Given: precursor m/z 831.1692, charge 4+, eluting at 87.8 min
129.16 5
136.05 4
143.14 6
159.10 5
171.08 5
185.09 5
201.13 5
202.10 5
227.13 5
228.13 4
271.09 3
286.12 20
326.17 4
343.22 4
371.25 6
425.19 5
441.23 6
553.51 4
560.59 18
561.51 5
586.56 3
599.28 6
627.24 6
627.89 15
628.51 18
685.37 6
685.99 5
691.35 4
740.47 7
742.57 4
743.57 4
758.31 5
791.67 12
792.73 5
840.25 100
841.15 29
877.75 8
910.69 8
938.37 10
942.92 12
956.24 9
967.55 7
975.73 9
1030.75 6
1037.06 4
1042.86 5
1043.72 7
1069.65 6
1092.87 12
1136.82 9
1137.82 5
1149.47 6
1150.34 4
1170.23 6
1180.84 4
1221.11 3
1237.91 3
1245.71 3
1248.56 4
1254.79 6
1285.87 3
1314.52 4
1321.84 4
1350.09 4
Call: GLDIPEVDWIVQYDPPDDPKEYIHRVGR
Certainty: strong
Modifications: none
Molecular formula: C151H225N39O46
Monoisotopic mass: 3320.6466 Da
Precursor error: +0.3 ppm
Explained intensity: 42%
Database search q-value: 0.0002
From protein: ATP-dependent RNA helicase DDX18 (DDX18, Q9NVP1)
Location: 488-515
Neutral mass: 3320.648 Da
Explained peaks:
- Imm-Y, 136.05
- a2, 143.14
- Imm-W, 159.10
- b2, 171.08
- b3, 286.12
- y14(3+), 560.59
- y10(2+), 627.89
- y11(2+), 685.37
- y13(2+), 791.67
- y14(2+), 840.25
- y23(3+), 942.92
- y18(2+), 1092.87
- y10, 1254.79

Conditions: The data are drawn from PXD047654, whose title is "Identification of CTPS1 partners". organism=Homo sapiens. The sample: strain: HEK293T; material: cells; extract: GFP-Trap immunoprecipitate, on-bead tryptic digest. The proteins had been digested by trypsin. These are HCD spectra acquired on Orbitrap Fusion. The fragment scans are low resolution (about ±0.5 m/z).